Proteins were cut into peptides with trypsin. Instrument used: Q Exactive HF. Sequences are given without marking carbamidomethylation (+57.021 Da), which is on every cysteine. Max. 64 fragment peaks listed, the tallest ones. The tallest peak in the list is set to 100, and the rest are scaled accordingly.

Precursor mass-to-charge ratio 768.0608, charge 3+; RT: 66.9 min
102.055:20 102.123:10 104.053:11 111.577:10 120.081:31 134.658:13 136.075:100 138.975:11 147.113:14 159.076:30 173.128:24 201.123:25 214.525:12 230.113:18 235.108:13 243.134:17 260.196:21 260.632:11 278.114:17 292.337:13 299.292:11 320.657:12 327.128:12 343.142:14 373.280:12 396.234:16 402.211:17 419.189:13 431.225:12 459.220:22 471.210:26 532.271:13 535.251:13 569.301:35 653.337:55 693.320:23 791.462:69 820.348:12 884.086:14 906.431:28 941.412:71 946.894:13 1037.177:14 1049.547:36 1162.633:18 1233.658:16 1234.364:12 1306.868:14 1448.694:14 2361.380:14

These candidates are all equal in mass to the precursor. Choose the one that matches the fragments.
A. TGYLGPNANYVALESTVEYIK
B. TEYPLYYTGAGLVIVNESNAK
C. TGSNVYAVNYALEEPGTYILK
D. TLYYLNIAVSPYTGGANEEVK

C

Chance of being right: 0.99
Fragment ions: y1 147.113; y2 260.196; y3 373.280; y7 791.462; y7²⁺ 396.234; y9 1049.547; y10 1162.633; y11 1233.658; b2 159.076; b5 459.220; b7 693.320; b9 906.431; a5 431.225; internal-PGTY 419.189; internal-PGTYI 532.271; immonium E 102.055; immonium Y 136.075